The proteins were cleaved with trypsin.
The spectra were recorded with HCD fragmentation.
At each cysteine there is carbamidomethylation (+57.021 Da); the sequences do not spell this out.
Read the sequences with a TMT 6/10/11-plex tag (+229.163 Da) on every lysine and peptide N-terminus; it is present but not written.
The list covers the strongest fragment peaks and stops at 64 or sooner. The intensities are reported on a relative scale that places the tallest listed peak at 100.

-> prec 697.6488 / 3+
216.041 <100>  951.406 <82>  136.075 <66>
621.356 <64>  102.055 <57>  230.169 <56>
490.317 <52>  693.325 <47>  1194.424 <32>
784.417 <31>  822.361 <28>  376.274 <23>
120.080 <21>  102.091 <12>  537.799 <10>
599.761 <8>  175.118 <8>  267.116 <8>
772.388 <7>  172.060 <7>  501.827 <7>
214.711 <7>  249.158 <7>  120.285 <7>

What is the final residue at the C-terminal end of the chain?
Residue: lysine (K).

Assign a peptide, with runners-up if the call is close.
SSSSDEEY[Phospho]IYMNK, probability 99%

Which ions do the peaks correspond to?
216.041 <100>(imm Y(ph))  951.406 <82>(b7)  136.075 <66>(imm Y)
621.356 <64>(y3)  102.055 <57>(imm E)  230.169 <56>(cleaved tag)
490.317 <52>(y2)  693.325 <47>(b5)  1194.424 <32>(b8)
784.417 <31>(y4)  822.361 <28>(b6)  376.274 <23>(y1)
120.080 <21>(none)  102.091 <12>(none)  537.799 <10>(none)
599.761 <8>(none)  175.118 <8>(none)  267.116 <8>(none)
772.388 <7>(none)  172.060 <7>(none)  501.827 <7>(none)
214.711 <7>(none)  249.158 <7>(none)  120.285 <7>(none)